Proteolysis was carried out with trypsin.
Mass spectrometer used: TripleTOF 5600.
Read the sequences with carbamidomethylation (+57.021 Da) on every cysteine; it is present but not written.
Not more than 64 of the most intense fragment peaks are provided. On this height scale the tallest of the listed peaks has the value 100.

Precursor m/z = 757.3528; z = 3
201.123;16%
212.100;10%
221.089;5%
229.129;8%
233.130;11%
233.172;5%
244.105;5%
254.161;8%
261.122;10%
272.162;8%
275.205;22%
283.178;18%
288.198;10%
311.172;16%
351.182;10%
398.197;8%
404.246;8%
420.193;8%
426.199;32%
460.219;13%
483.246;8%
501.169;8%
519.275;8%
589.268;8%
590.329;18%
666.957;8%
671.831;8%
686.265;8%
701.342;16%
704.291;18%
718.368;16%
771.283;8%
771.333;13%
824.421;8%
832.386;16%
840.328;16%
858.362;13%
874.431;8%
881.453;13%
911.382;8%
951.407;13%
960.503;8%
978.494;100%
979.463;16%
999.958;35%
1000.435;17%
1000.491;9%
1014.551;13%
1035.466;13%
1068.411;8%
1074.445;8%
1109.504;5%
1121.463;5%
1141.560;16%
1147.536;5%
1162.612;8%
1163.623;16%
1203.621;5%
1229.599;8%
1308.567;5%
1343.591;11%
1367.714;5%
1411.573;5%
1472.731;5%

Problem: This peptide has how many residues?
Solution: Peptide length = 21 residues.

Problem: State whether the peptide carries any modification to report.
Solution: Nope.

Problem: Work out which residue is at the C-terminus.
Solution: The residue is lysine (K).

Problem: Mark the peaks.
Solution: 201.123 -> b2, 212.100 -> internal PGG, 272.162 -> b3, 275.205 -> y2, 311.172 -> internal PGGV, 351.182 -> y6-NH3 2+, 426.199 -> internal PGGVD, 460.219 -> internal PYQA, 519.275 -> y4, 701.342 -> y6-NH3, 704.291 -> internal PYQAED, 718.368 -> y6, 881.453 -> y7, 951.407 -> y17 2+, 978.494 -> y8, 999.958 -> y18 2+, 1035.466 -> y19 2+, 1141.560 -> y9, 1343.591 -> y11

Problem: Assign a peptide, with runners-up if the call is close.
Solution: SLAPGGVDTEDSYPYQAEDKK (0.99)

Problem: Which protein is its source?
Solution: Cathepsin L.1 (A0A8C7P5L9), residues 196 to 216; it is shared, with other genes numbering 1.

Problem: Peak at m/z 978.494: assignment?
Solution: mz=978.494; ion=y8; description=the last 8 residues (PYQAEDKK), charge 1+